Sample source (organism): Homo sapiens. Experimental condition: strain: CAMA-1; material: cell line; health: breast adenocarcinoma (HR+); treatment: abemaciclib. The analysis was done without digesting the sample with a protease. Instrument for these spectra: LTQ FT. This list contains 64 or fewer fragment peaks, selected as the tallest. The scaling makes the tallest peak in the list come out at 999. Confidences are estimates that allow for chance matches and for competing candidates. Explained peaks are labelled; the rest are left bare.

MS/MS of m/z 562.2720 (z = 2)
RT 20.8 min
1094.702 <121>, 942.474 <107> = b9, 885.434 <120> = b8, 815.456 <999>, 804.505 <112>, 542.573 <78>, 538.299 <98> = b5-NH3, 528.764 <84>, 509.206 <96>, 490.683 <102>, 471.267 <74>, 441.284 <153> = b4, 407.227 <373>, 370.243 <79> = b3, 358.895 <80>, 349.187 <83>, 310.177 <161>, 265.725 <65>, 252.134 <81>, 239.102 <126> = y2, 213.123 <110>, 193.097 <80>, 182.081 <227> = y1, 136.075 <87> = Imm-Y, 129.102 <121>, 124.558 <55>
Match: KQIANSQDGY
Posterior probability: 90%
Formula: C47H74N14O18 | Monoisotopic mass: 1122.5306 Da | Mass error: -1.0 ppm | Matched intensity: 26% | Cleavages seen: 4 of 9 | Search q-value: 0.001 | Protein match: RNA-binding protein RO60 (RO60, P10155) | Species: Homo sapiens | Neutral mass: 1122.529 Da | Residues whose order the peaks leave open: K1-I3, N5-D8